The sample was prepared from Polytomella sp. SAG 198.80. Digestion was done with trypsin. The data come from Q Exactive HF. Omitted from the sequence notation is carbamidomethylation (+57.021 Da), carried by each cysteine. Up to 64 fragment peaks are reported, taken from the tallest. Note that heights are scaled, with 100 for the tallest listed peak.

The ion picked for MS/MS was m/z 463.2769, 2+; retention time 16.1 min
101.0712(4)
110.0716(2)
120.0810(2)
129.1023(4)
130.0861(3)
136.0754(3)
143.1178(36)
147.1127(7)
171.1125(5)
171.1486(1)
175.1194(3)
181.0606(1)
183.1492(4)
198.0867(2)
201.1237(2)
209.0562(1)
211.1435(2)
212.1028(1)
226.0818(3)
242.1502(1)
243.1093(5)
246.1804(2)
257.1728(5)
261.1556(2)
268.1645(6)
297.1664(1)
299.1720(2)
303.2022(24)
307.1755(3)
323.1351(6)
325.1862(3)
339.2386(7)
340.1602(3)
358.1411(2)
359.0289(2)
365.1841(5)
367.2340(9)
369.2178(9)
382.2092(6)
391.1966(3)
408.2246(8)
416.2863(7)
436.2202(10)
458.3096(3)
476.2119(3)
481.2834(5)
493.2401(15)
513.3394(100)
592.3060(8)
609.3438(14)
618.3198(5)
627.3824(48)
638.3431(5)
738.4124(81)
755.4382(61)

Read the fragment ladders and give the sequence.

From precursor m/z 463.2769 and charge 2+, the neutral mass comes to 924.539 Da.

y ions in order from the C-terminus, measured from water plus a proton (19.018):
y1 147.1127: +128.0949 = K
y2 246.1804: +99.0677 = V
y3 303.2022: +57.0218 = G
y4 416.2863: +113.0841 = L/I
y5 513.3394: +97.0531 = P
y6 627.3824: +114.0430 = N
y7 755.4382: +128.0558 = Q
Mass difference, last y ion to MH+: 170.11 = maybe A + V, or G + L/I; order not shown

The b series goes from the N-terminus, and its starting value is a proton (1.007):
b2 171.1125: +170.1052 = maybe A + V, or G + L/I; order not shown
b3 299.1720: +128.0595 = Q

What the steps support is {170.1052}QNPLGVK; they leave the rest open. Read L as L or I.

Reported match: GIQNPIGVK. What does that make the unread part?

170.1052: GI, 170.106 by calculation
The peptide's calculated mass is 924.539 Da.

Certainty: 0.99
Assigned peaks:
147.1127,y1
246.1804,y2
303.2022,y3
416.2863,y4
513.3394,y5
257.1728,y5++
627.3824,y6
755.4382,y7
171.1125,b2
299.1720,b3
129.1023,y1-H2O
130.0861,y1-NH3
738.4124,y7-NH3
493.2401,b5-NH3
143.1178,a2
183.1492,internal-PI-CO
211.1435,internal-PI
212.1028,internal-NP
242.1502,internal-IQ
243.1093,internal-QN
268.1645,internal-PIG
325.1862,internal-NPI
340.1602,internal-QNP
367.2340,internal-PIGV
382.2092,internal-NPIG
101.0712,Q immonium